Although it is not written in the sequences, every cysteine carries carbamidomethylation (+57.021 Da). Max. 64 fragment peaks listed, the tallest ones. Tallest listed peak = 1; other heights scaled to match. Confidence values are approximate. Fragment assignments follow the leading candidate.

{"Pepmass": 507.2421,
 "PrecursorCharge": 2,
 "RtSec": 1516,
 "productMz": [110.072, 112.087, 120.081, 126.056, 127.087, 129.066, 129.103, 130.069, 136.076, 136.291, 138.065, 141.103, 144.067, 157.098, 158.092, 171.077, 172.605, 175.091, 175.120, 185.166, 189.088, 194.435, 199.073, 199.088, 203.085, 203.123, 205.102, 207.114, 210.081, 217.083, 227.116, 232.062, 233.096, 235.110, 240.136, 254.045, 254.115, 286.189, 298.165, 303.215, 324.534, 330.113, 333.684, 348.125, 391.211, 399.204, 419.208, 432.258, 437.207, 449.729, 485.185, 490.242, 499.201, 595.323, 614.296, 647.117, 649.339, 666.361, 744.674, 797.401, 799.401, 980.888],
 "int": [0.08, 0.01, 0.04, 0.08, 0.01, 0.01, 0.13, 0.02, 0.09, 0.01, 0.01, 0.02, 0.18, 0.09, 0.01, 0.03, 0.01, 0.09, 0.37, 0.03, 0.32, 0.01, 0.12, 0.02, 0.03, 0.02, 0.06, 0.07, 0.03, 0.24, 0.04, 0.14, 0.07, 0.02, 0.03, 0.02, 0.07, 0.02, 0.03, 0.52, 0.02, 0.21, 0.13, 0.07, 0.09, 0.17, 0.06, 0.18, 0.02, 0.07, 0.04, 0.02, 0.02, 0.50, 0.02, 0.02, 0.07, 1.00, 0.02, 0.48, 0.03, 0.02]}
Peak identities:
112.09 → R-NH3 immonium
136.08 → Y immonium
158.09 → y1-NH3
175.09 → internal-MA-CO
175.12 → y1
189.09 → a2
199.07 → b2-H2O
203.09 → internal-MA
205.10 → internal-TM-CO
207.11 → internal-AY-CO
217.08 → b2
233.10 → internal-TM
235.11 → internal-AY
286.19 → y2-NH3
298.17 → y4(2+)
303.22 → y2
330.11 → b3-H2O
333.68 → y5(2+)
348.13 → b3
399.20 → y6(2+)
432.26 → y3
449.73 → y7(2+)
595.32 → y4
649.34 → y5-NH3
666.36 → y5
797.40 → y6
Ranked matches:
* DTMAYEKR: 99%
Modified residues: none
Elemental formula: C42H68N12O15S
Calculated mass: 1012.4648 Da
Precursor error: +4.8 ppm
Explained intensity: 77%
Bonds covered: 7 of 7
Protein: Secretoglobin family 1D member 1 (SCGB1D1, O95968)
Protein positions: 67-74
Organism: Homo sapiens
Measured neutral mass: 1012.470 Da
Order not fixed by the main ion series: none

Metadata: The origin of the sample is Homo sapiens. Fragmentation | HCD.